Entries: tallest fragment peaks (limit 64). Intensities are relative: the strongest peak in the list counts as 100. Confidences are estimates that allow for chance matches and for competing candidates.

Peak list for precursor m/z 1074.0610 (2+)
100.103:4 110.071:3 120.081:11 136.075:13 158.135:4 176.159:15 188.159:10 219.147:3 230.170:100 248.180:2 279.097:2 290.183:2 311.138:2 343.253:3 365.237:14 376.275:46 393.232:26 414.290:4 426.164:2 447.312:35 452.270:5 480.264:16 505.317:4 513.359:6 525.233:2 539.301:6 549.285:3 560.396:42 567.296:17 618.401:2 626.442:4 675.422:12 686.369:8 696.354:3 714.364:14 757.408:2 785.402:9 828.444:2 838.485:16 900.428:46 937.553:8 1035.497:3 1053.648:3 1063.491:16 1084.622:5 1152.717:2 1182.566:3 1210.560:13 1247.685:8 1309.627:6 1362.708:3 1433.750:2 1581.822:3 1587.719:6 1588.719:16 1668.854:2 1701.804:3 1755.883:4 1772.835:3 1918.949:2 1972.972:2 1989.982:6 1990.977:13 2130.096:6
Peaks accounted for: 376.28: y1 +K(tmt), 447.31: y2 +A, 560.40: y3 +I, 675.42: y4 +D, 838.49: y5 +Y, 937.55: y6 +V, 1084.62: y7 +F, 1247.69: y8 +Y, 1362.71: y9 +D, 1433.75: y10 +A, 393.23: b1 +(tmt)-Y, 480.26: b2 +S, 567.30: b3 +S, 714.36: b4 +F, 785.40: b5 +A, 900.43: b6 +D, 1063.49: b7 +Y, 1210.56: b8 +F, 1309.63: b9 +V, 1587.72: b11 +YD, 549.29: b3-H2O, 696.35: b4-H2O, 365.24: a1, 452.27: a2, 539.30: a3, 686.37: a4, 757.41: a5, 1035.50: a7, 1182.57: a8, 279.10: internal DY, 311.14: internal YF, 426.16: internal DYF, 525.23: internal DYFV, 120.08: imm(F), 136.08: imm(Y), 230.17: whole tag
What it could be:
* (tmt)-YSSFADYFVYDIAK(tmt) (99%)
Modified residues: a TMT 6/10/11-plex tag on the N-terminus and a TMT 6/10/11-plex tag on K14; Elemental formula: C98[13C]8H149N17[15N]2O28; Share of listed intensity explained: 80%; Cleavages seen: 13 of 13; Protein: Dipeptidyl-peptidase IV (NEMVEDRAFT_v1g197301, A7RHS0); Measured neutral mass: 2146.107 Da; Residues whose order the peaks leave open: none

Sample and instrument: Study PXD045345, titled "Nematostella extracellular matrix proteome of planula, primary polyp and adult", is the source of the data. The origin of the sample is Nematostella vectensis. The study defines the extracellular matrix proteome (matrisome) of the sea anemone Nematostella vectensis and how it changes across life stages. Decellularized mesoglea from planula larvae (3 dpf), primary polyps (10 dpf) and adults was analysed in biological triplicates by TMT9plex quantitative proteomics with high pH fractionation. Conditions of this sample: material: decellularized mesoglea (extracellular matrix). The digest was prepared with trypsin. Instrument used: Q Exactive.